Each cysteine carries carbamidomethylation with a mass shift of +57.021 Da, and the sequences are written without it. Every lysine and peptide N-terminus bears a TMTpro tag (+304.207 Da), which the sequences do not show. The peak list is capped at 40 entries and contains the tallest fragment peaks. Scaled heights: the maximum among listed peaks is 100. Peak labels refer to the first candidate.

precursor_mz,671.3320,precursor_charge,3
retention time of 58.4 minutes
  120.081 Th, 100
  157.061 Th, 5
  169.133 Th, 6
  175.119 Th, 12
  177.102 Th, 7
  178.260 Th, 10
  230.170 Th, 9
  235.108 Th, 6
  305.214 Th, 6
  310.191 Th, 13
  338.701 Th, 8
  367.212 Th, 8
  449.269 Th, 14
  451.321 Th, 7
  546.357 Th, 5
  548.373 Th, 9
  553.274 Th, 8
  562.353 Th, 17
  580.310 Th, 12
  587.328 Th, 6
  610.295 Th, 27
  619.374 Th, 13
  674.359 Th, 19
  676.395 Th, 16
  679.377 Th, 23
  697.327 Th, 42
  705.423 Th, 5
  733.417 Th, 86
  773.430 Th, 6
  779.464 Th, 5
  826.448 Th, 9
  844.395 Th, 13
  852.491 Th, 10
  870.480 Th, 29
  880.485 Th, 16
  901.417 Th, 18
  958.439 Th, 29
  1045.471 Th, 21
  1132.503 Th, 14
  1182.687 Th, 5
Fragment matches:
175.119 y1 +R
553.274 y5
610.295 y6 +G
697.327 y7 +S
844.395 y8 +F
901.417 y9 +G
958.439 y10 +G
1045.471 y11 +S
1132.503 y12 +S
449.269 b2 +GS
562.353 b3 +L
619.374 b4 +G
676.395 b5 +G
733.417 b6 +G
880.485 b7 +F
705.423 a6
852.491 a7
235.108 internal FS
120.081 Imm-F
305.214 whole tag
Likeliest peptide: GSLGGGFSSGGFSGGSFSR
Est. probability: 99%
Runners-up: nothing close
Modifications: only the fixed ones
Molecular formula: C81[13C]7H131N23[15N]2O29
Calculated mass: 2010.9720 Da
Precursor error: +1.1 ppm
Matched intensity: 70%
Protein match: Keratin, type I cytoskeletal 10 (KRT10, P13645)
Precursor neutral mass: 2010.974 Da
Residues the ladder does not order: G1-S2, G15-S18
Probable second peptide in the scan: M[Oxidation]GAVFMDAPVSGGVGAAR, 3+, precursor 671.68. Ions: b3 580.310, y7 587.328, y8 674.359, b4 679.377, y9 773.430, b5 826.448, y10 870.480

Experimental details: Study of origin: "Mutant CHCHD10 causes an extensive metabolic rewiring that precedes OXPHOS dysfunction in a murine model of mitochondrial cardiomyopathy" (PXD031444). Organism: Mus musculus. Conditions of this sample: material: heart. The peptides come from proteins digested with trypsin. Instrument and fragmentation method: Orbitrap Fusion Lumos, HCD.